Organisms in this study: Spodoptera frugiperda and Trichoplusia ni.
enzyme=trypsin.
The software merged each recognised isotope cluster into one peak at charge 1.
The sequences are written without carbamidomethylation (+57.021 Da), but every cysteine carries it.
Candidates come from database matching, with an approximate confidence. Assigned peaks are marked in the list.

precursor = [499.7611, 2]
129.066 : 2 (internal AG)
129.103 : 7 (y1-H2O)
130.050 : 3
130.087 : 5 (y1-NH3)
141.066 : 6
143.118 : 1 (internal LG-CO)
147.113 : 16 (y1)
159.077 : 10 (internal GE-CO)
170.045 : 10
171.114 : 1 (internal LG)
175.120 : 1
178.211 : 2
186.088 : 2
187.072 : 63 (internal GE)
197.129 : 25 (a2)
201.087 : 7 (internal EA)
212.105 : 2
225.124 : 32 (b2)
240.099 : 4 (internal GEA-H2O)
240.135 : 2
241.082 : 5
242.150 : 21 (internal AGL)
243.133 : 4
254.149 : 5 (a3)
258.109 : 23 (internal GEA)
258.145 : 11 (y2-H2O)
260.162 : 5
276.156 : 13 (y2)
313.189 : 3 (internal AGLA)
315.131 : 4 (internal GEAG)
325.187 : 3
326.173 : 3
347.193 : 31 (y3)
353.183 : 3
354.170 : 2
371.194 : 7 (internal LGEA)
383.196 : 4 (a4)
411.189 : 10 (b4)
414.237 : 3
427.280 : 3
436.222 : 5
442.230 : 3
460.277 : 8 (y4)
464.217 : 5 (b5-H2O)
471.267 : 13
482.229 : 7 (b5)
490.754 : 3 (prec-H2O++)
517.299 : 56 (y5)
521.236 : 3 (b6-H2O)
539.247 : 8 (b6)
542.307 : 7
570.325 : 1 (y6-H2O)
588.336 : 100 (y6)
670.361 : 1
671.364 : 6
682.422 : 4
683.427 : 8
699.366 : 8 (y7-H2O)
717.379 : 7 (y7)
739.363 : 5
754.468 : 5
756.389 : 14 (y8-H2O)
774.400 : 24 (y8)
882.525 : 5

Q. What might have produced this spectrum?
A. [-17.0265]-QLGEAGLAEK
Probability correct: 99%

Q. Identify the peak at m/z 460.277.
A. Peak at m/z 460.277, assigned y4: the last 4 residues (LAEK), charge 1+.

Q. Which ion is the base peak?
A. Peak m/z 588.336 -> y6: the last 6 residues (AGLAEK), charge 1+.

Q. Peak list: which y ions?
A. y1, y2, y3, y4, y5, y6, y7 and y8.

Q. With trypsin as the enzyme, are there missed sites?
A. No.